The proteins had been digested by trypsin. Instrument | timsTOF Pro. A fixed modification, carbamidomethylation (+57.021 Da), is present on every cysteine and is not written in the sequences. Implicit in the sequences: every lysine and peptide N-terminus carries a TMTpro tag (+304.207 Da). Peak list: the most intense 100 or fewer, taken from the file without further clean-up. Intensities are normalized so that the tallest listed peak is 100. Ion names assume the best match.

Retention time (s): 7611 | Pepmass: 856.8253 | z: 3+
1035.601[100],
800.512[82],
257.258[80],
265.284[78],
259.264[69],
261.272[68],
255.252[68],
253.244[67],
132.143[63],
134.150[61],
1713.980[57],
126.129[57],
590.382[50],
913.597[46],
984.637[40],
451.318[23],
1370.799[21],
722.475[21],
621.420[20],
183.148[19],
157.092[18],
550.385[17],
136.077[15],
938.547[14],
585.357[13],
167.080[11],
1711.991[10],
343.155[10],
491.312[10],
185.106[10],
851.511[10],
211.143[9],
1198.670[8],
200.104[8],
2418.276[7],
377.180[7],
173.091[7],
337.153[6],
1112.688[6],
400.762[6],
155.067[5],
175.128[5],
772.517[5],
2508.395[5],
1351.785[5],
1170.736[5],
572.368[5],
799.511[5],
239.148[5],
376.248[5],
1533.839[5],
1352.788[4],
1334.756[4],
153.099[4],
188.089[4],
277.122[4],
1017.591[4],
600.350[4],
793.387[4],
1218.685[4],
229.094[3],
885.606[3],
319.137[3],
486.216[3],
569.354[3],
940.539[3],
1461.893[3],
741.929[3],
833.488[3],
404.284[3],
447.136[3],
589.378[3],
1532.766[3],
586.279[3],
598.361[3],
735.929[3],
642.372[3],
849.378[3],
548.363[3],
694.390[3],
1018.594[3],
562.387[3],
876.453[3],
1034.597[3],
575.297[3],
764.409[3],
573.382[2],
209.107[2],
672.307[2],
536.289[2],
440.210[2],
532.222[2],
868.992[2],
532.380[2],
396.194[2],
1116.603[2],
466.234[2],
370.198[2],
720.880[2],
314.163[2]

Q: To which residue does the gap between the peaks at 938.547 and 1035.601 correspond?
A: Delta = 97.054; match: proline (P) (residue mass 97.053).

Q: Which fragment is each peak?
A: 451.318 -> y1 +K, 550.385 -> y2 +V, 621.420 -> y3 +A, 722.475 -> y4 +T, 851.511 -> y5 +E, 938.547 -> y6 +S, 1035.601 -> y7 +P, 1198.670 -> y8 +Y, 404.284 -> b1 +V, 491.312 -> b2 +S, 590.382 -> b3 +V, 800.512 -> b5 +PL, 913.597 -> b6 +I, 984.637 -> b7 +A, 1112.688 -> b8 +Q, 1370.799 -> b11 +GNS, 1533.839 -> b12 +Y, 833.488 -> y5-18, 1017.591 -> y7-18, 876.453 -> y14-17(2+), 572.368 -> b3-18, 562.387 -> a3, 772.517 -> a5, 885.606 -> a6, 486.216 -> internal PSETA, 136.077 -> imm Y, 126.129 -> reporter ion, 132.143 -> reporter ion, 134.150 -> reporter ion, 1018.594 -> y7-18+i

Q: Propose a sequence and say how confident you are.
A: VSVPLIAQGNSYPSETAVK - 0.99